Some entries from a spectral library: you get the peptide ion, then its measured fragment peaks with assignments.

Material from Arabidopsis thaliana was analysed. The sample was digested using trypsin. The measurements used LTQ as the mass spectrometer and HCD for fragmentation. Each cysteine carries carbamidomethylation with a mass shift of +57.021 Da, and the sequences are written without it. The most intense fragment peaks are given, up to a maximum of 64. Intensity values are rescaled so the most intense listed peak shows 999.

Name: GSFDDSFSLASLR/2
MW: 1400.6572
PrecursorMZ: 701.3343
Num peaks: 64
102.055 65
110.071 33
117.066 39 a(2)
120.081 999 Imm-F
129.102 62
130.086 31
131.117 69
133.060 118
136.075 161
145.060 69 b(2)
147.112 62
159.091 85
173.128 34 internal SL-CO
175.119 173 y(1)
183.149 40
187.144 66
197.128 31
199.180 70
201.122 48 internal SL
207.113 71 internal SF-CO
211.145 54
215.138 54
217.097 37 internal SF-H2O
227.102 36
227.175 51
229.117 41
235.107 99 internal SF
242.149 84
262.117 34
263.101 164 internal FD
271.127 53
274.118 157 b(3)-H2O
288.202 54 y(2)
292.129 32 b(3)
299.171 38
342.164 39
345.158 34
350.137 45 internal SFD
375.236 155 y(3)
378.128 76 internal FDD
389.145 41 b(4)-H2O
407.156 59 b(4)
446.271 202 y(4)
465.161 30 internal SFDD
484.324 40
543.315 39
559.357 130 y(5)
585.316 45
585.822 64
591.208 32 b(6)-H2O
646.388 405 y(6)
742.446 61
758.332 45
793.455 275 y(7)
831.443 37
849.414 30
857.408 39
880.488 266 y(8)
930.516 39
956.464 30
995.514 221 y(9)
1110.537 268 y(10)
1160.563 85
1257.600 37 y(11)
Estimated probability: 99%

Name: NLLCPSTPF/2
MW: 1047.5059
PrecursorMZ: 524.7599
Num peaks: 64
103.039 27
104.053 31
110.071 56
111.044 56
113.060 25
120.081 136 Imm-F
129.065 45
129.102 77
130.065 34
130.086 57
131.070 38
133.043 27 Imm-C(cam)
133.086 322
136.075 70
137.060 29
141.065 23
143.118 34
147.101 29
147.113 90
151.096 24
152.034 37
155.070 48
155.118 34
159.091 40
166.086 25 y(1)
167.081 32
169.061 91
173.128 32
175.119 56
177.112 64
183.113 60
186.087 135
195.123 37
199.093 28
199.180 38
200.139 240 a(2)
201.123 76
217.135 30
228.134 178 b(2)
229.117 37
235.121 48
263.138 999 y(2)
268.129 55
274.122 68 internal LC
278.153 60
287.146 24
322.187 24
327.112 25
341.218 147 b(3)
346.175 37 y(3)-H2O
364.194 25
410.149 24
428.157 40
484.223 27 b(4)-NH3
485.314 31
501.248 53 b(4)
504.241 27
512.252 26
513.262 25
548.270 26 y(5)
551.788 61
600.313 36
836.475 26
965.510 34
Estimated probability: 99%

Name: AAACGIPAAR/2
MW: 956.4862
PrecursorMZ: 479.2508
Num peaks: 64
101.071 82
110.071 254
115.087 669 a(2)
120.081 324
129.102 442
130.086 151
133.043 153 Imm-C(cam)
136.076 999
141.102 57
143.081 647 b(2)
147.113 342
156.076 56
157.133 81
169.097 142
175.119 272 y(1)
183.076 60
187.144 84
197.128 61
198.087 61
200.103 137
200.139 86
204.080 57
207.112 112
214.118 149 b(3)
215.048 60
215.140 94
218.059 77
219.112 79
228.134 63
231.144 71
232.074 134
251.149 76
253.118 66
255.145 53
260.197 82
272.171 77
278.113 86
278.152 77
283.657 101
288.202 99
289.096 159 internal ACG
294.181 420
303.147 57
331.143 76 internal CGI
343.208 160
372.694 125 y(7)++
374.186 77
397.222 80 y(4)-NH3
407.190 62
409.207 125
414.245 947 y(4)
444.203 105
458.240 63
473.249 93
520.237 66
527.329 76 y(5)
584.351 569 y(6)
627.356 118
630.277 67
651.312 154
744.382 280 y(7)
760.383 147
814.370 157
815.414 217 y(8)
Estimated probability: 99%